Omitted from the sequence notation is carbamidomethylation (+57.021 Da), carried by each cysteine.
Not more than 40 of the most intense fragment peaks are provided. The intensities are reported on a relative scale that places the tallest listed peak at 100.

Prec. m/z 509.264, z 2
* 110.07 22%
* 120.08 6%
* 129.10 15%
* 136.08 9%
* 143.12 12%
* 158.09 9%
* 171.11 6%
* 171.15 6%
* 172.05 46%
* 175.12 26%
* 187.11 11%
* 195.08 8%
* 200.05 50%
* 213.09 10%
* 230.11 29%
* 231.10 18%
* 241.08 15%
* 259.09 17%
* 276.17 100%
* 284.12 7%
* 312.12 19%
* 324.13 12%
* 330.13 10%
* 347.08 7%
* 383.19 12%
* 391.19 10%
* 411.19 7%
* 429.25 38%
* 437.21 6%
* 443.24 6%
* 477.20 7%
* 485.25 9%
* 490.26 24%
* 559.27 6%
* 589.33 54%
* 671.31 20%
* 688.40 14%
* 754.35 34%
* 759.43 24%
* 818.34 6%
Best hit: EEAVVVDTR, probability 99%
Mods: none | Formula: C42H72N12O17 | Calculated mass: 1016.5138 Da | Intensity explained: 49% | Backbone bonds with an ion: 7 of 8 | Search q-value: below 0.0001 | Observed mass: 1016.513 Da | Stretches of unproven order: none
Fragment ions: 143.12 is internal AV-CO | 158.09 is y1-NH3 | 171.11 is internal AV | 175.12 is y1 | 231.10 is a2 | 241.08 is b2-H2O | 259.09 is b2 | 276.17 is y2 | 312.12 is b3-H2O | 330.13 is b3 | 391.19 is y3 | 411.19 is b4-H2O | 490.26 is y4 | 589.33 is y5 | 688.40 is y6 | 759.43 is y7

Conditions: The peptides come from proteins digested with trypsin. Setup: Q Exactive, HCD.